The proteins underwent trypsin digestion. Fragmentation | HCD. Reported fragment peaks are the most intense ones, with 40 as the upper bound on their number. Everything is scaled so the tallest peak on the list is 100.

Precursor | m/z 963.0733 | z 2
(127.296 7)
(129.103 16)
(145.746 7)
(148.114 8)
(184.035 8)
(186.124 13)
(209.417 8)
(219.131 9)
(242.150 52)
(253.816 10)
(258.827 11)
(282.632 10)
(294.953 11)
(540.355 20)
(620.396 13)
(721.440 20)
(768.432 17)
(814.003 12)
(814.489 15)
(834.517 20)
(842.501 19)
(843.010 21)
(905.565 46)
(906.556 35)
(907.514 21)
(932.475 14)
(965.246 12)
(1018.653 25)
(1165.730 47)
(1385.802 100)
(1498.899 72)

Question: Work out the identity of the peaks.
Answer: [(620.396, "y5+"), (721.440, "y6+"), (834.517, "y7+"), (905.565, "y8+"), (1018.653, "y9+"), (1165.730, "y10+"), (1385.802, "y12+"), (1498.899, "y13+"), (814.003, "y14++"), (842.501, "y15++"), (906.556, "y16++"), (242.150, "b2+"), (540.355, "b5+"), (907.514, "b8+"), (129.103, "y1-H2O+"), (186.124, "int GK"), (843.010, "y15++ M+1")]

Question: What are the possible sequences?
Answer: {"LQGKLGYFLALTGFRLK": 0.99}

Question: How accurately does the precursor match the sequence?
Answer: Calculated m/z 963.0722 implies an error of +1.1 ppm.

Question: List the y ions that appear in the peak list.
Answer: y5, y6, y7, y8, y9, y10, y12, y13, y14, y15 and y16.